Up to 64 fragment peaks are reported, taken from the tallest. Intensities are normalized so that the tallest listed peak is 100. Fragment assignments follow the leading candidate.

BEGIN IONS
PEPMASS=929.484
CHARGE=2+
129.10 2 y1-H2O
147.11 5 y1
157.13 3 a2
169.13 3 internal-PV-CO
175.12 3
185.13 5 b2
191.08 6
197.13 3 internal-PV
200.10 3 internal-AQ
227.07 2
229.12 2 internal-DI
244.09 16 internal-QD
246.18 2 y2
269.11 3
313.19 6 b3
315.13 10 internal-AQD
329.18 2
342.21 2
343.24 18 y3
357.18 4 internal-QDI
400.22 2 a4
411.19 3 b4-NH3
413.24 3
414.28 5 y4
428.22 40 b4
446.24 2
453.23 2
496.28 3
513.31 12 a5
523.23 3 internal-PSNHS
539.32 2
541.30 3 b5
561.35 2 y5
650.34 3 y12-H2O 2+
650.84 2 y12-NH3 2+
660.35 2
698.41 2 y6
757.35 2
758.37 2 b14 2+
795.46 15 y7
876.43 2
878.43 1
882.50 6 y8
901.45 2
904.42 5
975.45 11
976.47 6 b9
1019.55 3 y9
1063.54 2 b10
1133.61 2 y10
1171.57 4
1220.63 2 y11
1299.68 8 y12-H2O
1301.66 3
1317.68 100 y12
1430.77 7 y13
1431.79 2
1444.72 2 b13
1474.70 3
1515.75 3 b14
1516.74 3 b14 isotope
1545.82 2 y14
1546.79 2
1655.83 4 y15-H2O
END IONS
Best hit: LAQDIPSNHSPHFAPVK
Estimated probability: 99%
Formula: C84H128N24O24
Theoretical neutral mass: 1856.9533 Da
Intensity explained: 83%
Bonds covered: 15 of 16
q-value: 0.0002
Protein match: Hydrolase YxeP (yxeP3, A0ABY3Z4G2)
Position in protein: 378-394

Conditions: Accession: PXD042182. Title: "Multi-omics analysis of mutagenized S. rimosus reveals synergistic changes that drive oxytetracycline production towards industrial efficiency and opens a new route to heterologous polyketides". Biological source: Streptomyces rimosus subsp. rimosus. The sample: material: cells. The protease here was trypsin. MS/MS acquired on Q Exactive HF. The software merged each recognised isotope cluster into one peak at charge 1.